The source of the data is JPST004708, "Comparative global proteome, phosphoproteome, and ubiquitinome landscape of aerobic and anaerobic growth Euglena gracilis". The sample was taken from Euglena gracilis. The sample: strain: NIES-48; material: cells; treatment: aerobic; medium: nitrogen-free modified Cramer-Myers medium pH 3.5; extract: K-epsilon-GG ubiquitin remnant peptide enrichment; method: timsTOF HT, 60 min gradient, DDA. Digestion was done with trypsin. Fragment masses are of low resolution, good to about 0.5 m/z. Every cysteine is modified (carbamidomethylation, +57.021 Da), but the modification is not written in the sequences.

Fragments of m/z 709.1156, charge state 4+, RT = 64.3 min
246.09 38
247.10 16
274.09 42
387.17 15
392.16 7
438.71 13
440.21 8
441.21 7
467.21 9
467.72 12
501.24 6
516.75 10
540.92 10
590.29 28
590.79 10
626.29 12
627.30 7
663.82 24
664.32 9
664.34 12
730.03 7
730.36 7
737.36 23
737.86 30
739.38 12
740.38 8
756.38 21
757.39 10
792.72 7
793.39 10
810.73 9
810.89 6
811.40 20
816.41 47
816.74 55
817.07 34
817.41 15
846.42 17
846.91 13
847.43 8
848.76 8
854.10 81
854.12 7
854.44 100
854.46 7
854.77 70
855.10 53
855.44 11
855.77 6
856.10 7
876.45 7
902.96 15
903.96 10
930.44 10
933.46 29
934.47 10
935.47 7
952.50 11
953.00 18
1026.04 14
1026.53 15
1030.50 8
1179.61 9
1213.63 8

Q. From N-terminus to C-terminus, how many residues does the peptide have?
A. Number of residues: 24.

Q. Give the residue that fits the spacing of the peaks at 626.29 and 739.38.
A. The gap amounts to 113.09; the matching residue is leucine or isoleucine (L/I) at residue mass 113.08.

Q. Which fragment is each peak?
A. y5 (626.29), y6 +L (739.38), y7 +H (876.45), y7²⁺ (438.71), y8 +G (933.46), y8²⁺ (467.21), y9²⁺ +V (516.75), y10 +F (1179.61), y10²⁺ (590.29), y11²⁺ +F (663.82), y12²⁺ +F (737.86), y13²⁺ +F (811.40), y14²⁺ +A (846.42), y15²⁺ +L (902.96), y16²⁺ +V (953.00), y17²⁺ +F (1026.53), y18³⁺ +H (730.03), y21³⁺ +ATS (816.74), y22³⁺ +L (854.44), b2 +SW (274.09), b3 +L (387.17), b7²⁺ (392.16), b8 +F (930.44), b11 +VLA (1213.63), a2 (246.09), y5 M+1 (627.30), y8 M+1 (934.47)

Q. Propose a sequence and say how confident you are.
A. SWLATSHFVLAFFFFVGHLWHAGR (very strong)

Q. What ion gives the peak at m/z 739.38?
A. The ion observed at m/z 739.38 is y6. It represents the last 6 residues (LWHAGR), charge 1+.